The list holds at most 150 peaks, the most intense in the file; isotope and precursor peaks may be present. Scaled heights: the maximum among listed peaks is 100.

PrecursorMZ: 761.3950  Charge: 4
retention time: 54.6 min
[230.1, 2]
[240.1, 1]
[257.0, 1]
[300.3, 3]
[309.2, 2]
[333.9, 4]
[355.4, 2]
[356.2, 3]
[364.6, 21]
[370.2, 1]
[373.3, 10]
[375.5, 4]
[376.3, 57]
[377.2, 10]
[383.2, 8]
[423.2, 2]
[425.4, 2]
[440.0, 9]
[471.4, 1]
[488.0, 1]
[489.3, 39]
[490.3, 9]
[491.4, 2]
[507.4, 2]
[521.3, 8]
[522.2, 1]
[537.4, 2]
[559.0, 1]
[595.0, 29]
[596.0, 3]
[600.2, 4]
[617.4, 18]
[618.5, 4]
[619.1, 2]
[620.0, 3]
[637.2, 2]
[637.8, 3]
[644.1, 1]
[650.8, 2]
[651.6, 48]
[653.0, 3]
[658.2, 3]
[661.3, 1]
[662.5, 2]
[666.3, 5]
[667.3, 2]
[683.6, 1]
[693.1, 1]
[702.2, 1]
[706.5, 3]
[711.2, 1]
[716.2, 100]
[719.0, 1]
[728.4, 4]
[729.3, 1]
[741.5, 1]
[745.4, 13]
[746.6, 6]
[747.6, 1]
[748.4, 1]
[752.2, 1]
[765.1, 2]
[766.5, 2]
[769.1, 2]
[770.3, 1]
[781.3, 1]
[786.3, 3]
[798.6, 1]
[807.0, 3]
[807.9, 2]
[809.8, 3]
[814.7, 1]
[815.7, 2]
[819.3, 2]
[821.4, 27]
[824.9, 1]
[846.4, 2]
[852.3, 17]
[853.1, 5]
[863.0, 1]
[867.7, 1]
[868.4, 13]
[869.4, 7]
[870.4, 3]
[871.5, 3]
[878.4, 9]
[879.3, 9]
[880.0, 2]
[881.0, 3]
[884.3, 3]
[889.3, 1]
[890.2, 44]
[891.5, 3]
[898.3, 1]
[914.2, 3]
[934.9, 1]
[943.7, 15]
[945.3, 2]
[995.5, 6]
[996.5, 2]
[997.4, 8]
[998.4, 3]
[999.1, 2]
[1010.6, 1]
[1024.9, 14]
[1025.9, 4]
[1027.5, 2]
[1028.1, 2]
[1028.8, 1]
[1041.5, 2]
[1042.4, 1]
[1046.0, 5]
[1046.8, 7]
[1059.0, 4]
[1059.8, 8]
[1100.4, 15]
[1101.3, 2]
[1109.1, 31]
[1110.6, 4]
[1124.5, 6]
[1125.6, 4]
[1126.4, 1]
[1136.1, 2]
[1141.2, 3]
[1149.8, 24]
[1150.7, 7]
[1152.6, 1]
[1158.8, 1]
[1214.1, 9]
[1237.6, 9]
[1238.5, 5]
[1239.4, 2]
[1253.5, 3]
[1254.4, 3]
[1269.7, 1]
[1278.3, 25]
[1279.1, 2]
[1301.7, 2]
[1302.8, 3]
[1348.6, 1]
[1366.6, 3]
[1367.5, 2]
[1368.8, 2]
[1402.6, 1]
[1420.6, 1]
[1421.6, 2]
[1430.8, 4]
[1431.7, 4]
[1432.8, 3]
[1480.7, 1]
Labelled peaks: y1 +K(+229.16) at 376.3, y2 +L at 489.3, y3 +Q at 617.4, y3 2+ at 309.2, y4 +Q at 745.4, y4 2+ at 373.3, y6 +C(+47.98)V at 995.5, y11 2+ at 807.0, y18 2+ at 1253.5, b4 at 666.3, b5 2+ +V at 383.2, b6 2+ +I at 440.0, b7 2+ +Y at 521.3, b8 2+ +M(+15.99) at 595.0, b9 2+ +I at 651.6, b10 +E at 1430.8, b10 2+ at 716.2, b12 2+ +PI at 821.4, b15 2+ +DEY at 1024.9, b16 2+ +C(+47.98) at 1100.4, b17 2+ +V at 1149.8, y4-NH3 at 728.4, b6 or b13 2+ at 878.4, y1 iso1 at 377.2, y2 iso1 at 490.3, y3 iso1 at 618.5, b4 iso1 at 667.3, y4-NH3 iso1 at 729.3, y4 iso1 at 746.6, y6 iso1 at 996.5, b10 iso1 at 1431.7
Ranked matches:
#1 (+229.16)-HGLEVIYM(+15.99)IEPIDEYC(+47.98)VQQLK(+229.16), 0.90
PTMs: a TMT 6/10/11-plex tag on the N-terminus, oxidation on M8, trioxidation on C16 and a TMT 6/10/11-plex tag on K21
Elemental formula: C130[13C]8H218N28[15N]2O42S2
Explained intensity: 52%
Backbone bonds with an ion: 15 of 20
Protein: Heat shock protein HSP 90-alpha (HSP90AA1, P07900)
Protein positions: 514-534
Species: Homo sapiens
Precursor neutral mass: 3041.551 Da

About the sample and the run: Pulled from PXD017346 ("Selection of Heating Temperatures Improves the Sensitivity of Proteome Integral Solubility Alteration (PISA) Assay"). The sample material stems from Homo sapiens. Experimental condition: material: cell line lysate. Proteolysis: trypsin. Instrument and fragmentation method: Orbitrap Fusion, CID. Fragment masses are of low resolution, good to about 0.5 m/z.